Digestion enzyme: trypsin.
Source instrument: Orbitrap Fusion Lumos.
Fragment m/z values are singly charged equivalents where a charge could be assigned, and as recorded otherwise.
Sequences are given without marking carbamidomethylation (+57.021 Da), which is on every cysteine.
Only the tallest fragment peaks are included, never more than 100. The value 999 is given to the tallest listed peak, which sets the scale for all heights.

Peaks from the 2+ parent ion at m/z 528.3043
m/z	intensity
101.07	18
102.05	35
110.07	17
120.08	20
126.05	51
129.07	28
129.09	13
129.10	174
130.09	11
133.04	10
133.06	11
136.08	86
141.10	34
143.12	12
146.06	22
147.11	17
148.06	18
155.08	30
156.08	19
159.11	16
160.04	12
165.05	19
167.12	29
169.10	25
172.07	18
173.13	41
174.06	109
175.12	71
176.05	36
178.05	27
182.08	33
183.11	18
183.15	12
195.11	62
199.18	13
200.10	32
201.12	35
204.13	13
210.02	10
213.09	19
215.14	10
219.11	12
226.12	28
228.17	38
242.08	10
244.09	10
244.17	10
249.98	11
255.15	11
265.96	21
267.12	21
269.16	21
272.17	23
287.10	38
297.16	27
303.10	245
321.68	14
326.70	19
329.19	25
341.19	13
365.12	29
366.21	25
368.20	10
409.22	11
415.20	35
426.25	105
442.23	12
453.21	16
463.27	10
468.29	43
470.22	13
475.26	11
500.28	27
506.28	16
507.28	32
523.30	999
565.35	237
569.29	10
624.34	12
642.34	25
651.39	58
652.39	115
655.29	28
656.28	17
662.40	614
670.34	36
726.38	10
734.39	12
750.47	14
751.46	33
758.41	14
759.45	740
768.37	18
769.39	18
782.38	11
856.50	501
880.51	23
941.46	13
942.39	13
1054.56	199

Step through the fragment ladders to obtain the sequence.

For precursor m/z 528.3043 and charge 2+: neutral mass 1054.594 Da.

Reading the y ions from the C-terminus, with water plus a proton (19.018) as the start:
y1 175.12: +156.10 = R
y2 272.17: +97.05 = P
y4 468.29: +196.12 = possibly P + V (order not shown)
y5 565.35: +97.06 = P
y6 662.40: +97.05 = P
y7 759.45: +97.05 = P
y8 856.50: +97.05 = P
From the last y ion to the whole peptide (MH+): 199.10 = possibly A + Q (order not shown)

Starting from a proton (1.007), the b series reads from the N-terminus:
b? 129.07: +128.06 = possibly Q, or A + G (order not shown)
b? 200.10: +71.03 = A
b? 297.16: +97.06 = P

From these steps alone: [gap 128.06]APPPP[gap 196.12]PR.

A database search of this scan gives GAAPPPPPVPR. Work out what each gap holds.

The gap of 128.06 is GA, calculated 128.059.
The gap of 196.12 is PV, calculated 196.121.
Total: 1054.592 Da calculated, 1054.594 Da from the precursor.

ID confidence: 99%
Peak labels:
a2 101.07
b2 129.07
y1 175.12
b3 200.10
y2-17 255.15
a4 269.16
y2 272.17
b4 297.16
y4 468.29
y5 565.35
y6 662.40
y7 759.45
y8 856.50